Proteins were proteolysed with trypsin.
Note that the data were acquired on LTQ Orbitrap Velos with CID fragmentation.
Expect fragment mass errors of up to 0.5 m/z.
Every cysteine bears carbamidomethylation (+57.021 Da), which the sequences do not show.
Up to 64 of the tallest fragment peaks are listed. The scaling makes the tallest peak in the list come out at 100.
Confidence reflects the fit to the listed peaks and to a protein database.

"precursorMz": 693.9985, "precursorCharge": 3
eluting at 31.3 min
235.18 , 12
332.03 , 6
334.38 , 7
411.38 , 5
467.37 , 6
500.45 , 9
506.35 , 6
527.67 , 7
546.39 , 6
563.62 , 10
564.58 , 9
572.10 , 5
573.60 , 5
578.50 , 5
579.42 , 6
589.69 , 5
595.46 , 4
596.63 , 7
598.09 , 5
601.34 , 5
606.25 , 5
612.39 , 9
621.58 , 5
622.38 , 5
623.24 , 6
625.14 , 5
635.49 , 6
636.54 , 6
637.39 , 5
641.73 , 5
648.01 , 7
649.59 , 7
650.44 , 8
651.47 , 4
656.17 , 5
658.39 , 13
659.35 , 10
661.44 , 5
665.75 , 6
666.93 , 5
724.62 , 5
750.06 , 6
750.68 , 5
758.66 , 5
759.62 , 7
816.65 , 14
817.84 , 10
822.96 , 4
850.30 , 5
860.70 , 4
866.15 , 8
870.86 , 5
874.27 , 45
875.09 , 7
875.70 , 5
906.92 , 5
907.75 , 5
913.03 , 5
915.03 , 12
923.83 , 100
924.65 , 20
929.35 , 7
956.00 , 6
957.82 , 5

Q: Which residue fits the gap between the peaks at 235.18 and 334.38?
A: gap=99.20; residue=valine (V); residue mass=99.07

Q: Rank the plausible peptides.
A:
#1 SM[+15.9949]VDDIYNHETASTPHIK[+6.0201]: very strong

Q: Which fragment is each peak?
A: 235.18 b2, 334.38 b3, 500.45 y4, 661.44 b11^2, 759.62 y7, 816.65 y14^2, 860.70 y8, 874.27 y15^2, 923.83 y16^2

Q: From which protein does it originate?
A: Uncharacterized protein YGR237C (YGR237C, P50089), residues 667 to 684.

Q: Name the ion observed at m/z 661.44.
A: The ion b11^2 accounts for m/z 661.44: the first 11 residues (SMVDDIYNHET), charge 2+.